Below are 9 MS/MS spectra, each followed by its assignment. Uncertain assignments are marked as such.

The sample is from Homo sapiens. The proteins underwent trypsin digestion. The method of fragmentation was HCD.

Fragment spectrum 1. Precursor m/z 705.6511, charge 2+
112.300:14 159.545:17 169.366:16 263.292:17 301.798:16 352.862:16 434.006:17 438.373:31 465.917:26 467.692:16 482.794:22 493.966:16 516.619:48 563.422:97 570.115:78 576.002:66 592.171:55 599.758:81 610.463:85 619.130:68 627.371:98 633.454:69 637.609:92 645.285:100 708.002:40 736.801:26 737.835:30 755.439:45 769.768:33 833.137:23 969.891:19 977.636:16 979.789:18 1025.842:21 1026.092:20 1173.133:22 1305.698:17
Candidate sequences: unknown

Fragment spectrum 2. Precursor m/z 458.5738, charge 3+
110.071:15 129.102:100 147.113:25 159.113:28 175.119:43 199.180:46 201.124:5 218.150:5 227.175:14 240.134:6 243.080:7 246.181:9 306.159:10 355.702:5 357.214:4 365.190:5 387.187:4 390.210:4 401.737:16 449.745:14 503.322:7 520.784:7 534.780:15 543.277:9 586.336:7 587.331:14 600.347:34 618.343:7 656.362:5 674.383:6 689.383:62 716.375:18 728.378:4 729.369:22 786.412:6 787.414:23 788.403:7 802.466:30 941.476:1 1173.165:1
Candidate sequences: no peptide assigned

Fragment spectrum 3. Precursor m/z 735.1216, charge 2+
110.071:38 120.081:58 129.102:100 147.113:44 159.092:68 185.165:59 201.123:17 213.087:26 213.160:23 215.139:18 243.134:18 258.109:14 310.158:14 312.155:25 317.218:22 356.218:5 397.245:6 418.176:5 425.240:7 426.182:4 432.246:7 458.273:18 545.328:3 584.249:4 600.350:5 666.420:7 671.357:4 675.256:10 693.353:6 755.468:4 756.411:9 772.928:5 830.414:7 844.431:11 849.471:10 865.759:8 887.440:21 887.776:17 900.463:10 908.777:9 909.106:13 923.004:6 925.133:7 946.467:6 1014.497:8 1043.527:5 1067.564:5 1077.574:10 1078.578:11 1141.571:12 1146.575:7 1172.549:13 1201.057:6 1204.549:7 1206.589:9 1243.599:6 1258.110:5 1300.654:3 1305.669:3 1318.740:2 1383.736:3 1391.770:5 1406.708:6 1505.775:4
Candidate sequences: no reliable match

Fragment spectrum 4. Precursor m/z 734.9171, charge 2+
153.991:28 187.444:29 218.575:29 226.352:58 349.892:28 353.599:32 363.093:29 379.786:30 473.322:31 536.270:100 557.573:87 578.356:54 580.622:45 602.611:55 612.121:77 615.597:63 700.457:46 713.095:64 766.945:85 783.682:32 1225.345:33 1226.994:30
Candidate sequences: none found

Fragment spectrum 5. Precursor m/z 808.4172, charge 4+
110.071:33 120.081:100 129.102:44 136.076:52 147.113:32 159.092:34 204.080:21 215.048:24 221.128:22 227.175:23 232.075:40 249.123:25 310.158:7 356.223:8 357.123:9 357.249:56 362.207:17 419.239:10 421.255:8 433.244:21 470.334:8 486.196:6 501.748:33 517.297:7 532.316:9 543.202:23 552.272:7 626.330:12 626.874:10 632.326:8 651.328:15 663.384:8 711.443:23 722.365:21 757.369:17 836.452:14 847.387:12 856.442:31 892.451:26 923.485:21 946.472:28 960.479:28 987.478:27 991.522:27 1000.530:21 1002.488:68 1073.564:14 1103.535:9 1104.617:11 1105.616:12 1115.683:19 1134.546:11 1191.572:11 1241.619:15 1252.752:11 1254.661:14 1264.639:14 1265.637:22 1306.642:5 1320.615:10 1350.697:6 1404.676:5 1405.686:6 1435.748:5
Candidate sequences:
1. AC[Carbamidomethyl]TTEEDQEKLMQITSLHSLNAFLLPIK, probability 60%
Assignments:
| m/z | ion |
|---|---|
| 110.07 | immonium H |
| 120.08 | immonium F |
| 129.10 | y1-H2O |
| 147.11 | y1 |
| 204.08 | a2 |
| 232.08 | b2 |
| 357.25 | y3 |
| 470.33 | y4 |
| 626.87 | y11++ |
| 1000.53 | y26+++ |
| 1115.68 | y10 |
| 1252.75 | y11 |

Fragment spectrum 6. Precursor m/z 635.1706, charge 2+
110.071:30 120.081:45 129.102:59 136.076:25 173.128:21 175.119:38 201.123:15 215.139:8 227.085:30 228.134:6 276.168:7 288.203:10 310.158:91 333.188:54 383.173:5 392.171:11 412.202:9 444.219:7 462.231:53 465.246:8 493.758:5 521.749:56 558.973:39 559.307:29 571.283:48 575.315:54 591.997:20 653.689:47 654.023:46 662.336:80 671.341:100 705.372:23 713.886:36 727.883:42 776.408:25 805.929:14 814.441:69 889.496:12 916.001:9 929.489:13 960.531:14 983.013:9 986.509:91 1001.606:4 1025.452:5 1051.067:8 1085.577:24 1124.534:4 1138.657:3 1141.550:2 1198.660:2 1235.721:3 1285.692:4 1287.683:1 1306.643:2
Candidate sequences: unassigned

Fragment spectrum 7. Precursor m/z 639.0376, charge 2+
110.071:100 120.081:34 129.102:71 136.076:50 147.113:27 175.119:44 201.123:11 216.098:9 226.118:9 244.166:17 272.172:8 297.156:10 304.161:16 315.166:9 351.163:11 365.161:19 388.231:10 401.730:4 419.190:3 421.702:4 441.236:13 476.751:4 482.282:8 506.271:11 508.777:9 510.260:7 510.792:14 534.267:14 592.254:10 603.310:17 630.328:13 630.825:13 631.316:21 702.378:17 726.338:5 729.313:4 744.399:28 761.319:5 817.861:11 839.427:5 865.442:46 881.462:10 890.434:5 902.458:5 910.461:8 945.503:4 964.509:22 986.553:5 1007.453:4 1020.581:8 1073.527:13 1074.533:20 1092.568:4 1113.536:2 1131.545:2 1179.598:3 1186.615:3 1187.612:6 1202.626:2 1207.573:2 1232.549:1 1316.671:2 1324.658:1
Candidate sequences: not identified

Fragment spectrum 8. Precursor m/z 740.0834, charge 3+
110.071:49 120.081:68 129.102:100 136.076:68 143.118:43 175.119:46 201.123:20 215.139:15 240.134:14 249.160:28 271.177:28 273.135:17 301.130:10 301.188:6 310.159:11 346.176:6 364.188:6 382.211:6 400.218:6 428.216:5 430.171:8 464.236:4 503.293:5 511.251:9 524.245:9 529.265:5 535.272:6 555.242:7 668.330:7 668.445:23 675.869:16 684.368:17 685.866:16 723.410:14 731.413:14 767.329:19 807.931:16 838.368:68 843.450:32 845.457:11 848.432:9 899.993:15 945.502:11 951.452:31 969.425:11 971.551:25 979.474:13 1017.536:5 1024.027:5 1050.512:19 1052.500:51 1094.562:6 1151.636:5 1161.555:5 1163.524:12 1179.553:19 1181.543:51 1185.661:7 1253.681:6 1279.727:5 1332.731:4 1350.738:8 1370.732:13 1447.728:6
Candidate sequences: unidentified

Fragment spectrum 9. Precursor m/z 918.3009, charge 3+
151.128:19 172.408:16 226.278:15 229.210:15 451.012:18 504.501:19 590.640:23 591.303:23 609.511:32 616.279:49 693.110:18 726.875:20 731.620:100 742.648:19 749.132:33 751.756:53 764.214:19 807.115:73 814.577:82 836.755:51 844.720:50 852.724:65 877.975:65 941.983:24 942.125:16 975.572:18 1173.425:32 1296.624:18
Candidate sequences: no peptide assigned